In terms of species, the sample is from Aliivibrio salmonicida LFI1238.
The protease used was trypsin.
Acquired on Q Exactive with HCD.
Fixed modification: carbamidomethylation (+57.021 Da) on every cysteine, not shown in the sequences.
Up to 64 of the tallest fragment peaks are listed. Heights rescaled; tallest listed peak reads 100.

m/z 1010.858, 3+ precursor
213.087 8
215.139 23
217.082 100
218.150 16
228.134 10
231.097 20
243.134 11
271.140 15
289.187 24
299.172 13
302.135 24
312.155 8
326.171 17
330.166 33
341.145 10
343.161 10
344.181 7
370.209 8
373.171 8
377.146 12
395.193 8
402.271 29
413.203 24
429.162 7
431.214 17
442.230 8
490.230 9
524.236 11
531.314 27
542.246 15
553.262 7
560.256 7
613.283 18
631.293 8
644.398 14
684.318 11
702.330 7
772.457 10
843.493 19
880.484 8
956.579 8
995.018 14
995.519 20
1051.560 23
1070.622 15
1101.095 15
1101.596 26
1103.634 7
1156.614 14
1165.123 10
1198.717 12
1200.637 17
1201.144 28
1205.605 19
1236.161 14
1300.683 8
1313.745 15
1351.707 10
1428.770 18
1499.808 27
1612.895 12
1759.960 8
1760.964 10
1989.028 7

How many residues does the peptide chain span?
Peptide length = 28 residues.

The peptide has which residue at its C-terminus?
K = lysine.

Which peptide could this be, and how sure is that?
  SELTEAAQVLNDFLADDKNLAQIELAAK: confident

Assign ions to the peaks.
217.082 -> b2, 330.166 -> b3, 402.271 -> y4, 1201.144 -> y22²⁺+i, 1499.808 -> y14, 531.314 -> y5, 1101.596 -> y20²⁺+i, 302.135 -> internal-TEA, 413.203 -> b4-H2O, 289.187 -> y3, 215.139 -> internal-LT, 1051.560 -> y19²⁺, 231.097 -> internal-TE, 995.519 -> y18²⁺+i, 843.493 -> y8, 1428.770 -> y13, 613.283 -> b6-H2O, 1200.637 -> y22²⁺, 326.171 -> internal-ELT-H2O, 431.214 -> b4, 218.150 -> y2, 271.140 -> internal-AAQ, 542.246 -> b5-H2O, 1070.622 -> y10, 1101.095 -> y20²⁺, 1313.745 -> y12, 1236.161 -> y23²⁺, 1156.614 -> y21-NH3²⁺, 995.018 -> y18²⁺, 644.398 -> y6, 299.172 -> internal-AQV, 1198.717 -> y11, 1612.895 -> y15, 377.146 -> internal-NDF, 243.134 -> internal-EL, 684.318 -> b7-H2O, 772.457 -> y7, 1165.123 -> y21²⁺, 343.161 -> internal-LND, 228.134 -> internal-QV, 1760.964 -> y16+i, 490.230 -> internal-LNDF, 442.230 -> internal-VLND, 1759.960 -> y16, 213.087 -> internal-TE-H2O, 312.155 -> b3-H2O, 370.209 -> internal-AAQV, 880.484 -> y16²⁺, 1300.683 -> y24²⁺, 956.579 -> y9, 373.171 -> internal-TEAA, 631.293 -> b6, 344.181 -> internal-ELT, 560.256 -> b5, 702.330 -> b7, 1989.028 -> y18

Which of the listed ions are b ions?
b2, b3, b4, b5, b6 and b7.

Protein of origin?
Phosphoheptose isomerase (gmhA, B6EJU6), residues 9 to 36.